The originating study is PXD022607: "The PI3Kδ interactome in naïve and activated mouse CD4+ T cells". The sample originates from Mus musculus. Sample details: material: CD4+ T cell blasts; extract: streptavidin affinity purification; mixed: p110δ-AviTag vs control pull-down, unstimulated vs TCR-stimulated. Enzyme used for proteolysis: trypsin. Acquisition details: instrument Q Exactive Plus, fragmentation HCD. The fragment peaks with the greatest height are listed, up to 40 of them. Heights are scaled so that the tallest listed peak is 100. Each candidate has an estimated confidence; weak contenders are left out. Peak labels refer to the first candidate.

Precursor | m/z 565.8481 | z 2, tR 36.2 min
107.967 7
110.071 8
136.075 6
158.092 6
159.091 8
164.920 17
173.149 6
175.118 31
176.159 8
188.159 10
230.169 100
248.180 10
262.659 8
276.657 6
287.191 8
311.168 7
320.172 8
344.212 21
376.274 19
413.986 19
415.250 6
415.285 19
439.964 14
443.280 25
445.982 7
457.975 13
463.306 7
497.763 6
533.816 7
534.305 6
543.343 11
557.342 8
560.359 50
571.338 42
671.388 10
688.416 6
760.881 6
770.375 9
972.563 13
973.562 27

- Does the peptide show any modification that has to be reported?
  Yes. To be listed: a TMT 6/10/11-plex tag on the N-terminus and a TMT 6/10/11-plex tag on K7.

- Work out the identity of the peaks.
  whole tag	230.17
b1	287.19
b2	344.21
y1	376.27
a3	415.29
b3	443.28
y2	463.31
a4	543.34
y3	560.36
b4	571.34
y4-17	671.39
y4	688.42

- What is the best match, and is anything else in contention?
  (tmt)-GGVQPSK(tmt)
Reliability: confident
Not ruled out: -

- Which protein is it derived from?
  Tyrosine-protein kinase TXK (Txk, P42682), residues 63 to 69.

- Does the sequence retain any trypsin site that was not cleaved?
  There are none.